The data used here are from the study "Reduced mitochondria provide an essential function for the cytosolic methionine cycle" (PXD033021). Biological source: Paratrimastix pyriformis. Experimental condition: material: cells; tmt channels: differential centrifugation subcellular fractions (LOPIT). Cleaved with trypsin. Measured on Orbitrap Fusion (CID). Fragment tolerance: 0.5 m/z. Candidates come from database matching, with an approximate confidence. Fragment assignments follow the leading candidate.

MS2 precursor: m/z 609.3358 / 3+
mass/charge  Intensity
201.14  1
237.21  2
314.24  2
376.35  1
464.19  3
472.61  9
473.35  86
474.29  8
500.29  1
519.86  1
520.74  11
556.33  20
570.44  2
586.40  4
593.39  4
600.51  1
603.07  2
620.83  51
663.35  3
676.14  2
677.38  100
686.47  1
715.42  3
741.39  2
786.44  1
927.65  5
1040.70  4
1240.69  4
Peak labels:
y1	376.35
y2	473.35
y3	586.40
y4	715.42
b4	741.39
b5	927.65
b5++	464.19
b6	1040.70
b6++	520.74
b7++	556.33
b8	1240.69
b8++	620.83
b9++	677.38
Candidate: [TMT6plex]-NM[Oxidation]SYWLAEIPK[TMT6plex]
Probability correct: 0.99
Elemental formula: C79[13C]8H134N16[15N]2O22S | Precursor mass error: +0.3 ppm | Species: Paratrimastix pyriformis | Measured neutral mass: 1824.986 Da